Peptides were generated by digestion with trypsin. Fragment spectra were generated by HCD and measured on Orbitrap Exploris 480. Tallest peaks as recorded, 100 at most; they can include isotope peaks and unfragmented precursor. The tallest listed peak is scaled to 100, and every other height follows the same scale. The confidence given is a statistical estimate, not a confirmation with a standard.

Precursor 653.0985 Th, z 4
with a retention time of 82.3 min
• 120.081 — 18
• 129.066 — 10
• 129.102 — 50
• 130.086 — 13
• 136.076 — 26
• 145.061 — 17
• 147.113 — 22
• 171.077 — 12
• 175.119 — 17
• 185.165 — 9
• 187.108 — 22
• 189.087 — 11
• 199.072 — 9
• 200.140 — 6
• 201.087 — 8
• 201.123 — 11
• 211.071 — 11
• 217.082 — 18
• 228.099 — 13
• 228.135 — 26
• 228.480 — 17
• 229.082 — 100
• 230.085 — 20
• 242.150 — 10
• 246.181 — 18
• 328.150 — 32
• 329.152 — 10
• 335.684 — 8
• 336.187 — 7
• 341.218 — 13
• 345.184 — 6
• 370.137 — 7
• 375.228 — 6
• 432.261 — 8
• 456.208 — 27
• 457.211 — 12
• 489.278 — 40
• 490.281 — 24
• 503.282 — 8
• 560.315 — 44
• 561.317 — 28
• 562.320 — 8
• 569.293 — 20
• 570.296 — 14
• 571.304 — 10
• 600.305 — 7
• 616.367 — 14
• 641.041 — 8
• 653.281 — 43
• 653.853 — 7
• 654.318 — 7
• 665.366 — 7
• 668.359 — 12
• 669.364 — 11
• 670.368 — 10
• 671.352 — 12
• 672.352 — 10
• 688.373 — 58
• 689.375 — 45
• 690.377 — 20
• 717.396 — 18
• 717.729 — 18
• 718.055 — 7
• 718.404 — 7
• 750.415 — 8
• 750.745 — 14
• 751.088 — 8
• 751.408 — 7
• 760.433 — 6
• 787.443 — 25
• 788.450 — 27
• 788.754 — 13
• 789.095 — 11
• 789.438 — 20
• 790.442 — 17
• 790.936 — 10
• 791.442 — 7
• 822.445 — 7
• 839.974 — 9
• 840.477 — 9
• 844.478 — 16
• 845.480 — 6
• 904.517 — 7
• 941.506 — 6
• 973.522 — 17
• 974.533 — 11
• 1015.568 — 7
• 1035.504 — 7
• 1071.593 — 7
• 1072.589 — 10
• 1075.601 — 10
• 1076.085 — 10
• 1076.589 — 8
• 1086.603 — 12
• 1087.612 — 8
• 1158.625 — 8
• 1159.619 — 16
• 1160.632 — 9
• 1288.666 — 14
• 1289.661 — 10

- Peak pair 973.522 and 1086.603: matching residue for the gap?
  Spacing 113.081 -> leucine or isoleucine (L/I), residue mass 113.084.

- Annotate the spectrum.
  129.102: y1-H2O; 130.086: y1-NH3; 145.061: b2; 147.113: y1; 228.099: b3-H2O; 246.181: y2; 375.228: y3; 503.282: y4; 560.315: y14+++; 616.367: y5; 665.366: y11++; 717.396: y18+++; 717.729: y18+++ M+1; 750.415: y19+++; 750.745: y19+++ M+1; 788.754: y20+++; 789.095: y20+++ M+1; 822.445: y21+++; 839.974: y14++; 840.477: y14++ M+1; 844.478: y7; 845.480: y7 M+1; 973.522: y8; 974.533: y8 M+1; 1075.601: y18++; 1086.603: y9; 1087.612: y9 M+1

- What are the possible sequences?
  GSTDVDDLKVHIDKLEDILQEVK - confident, 99%

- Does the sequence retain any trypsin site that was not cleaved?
  2, namely after K9 and K14.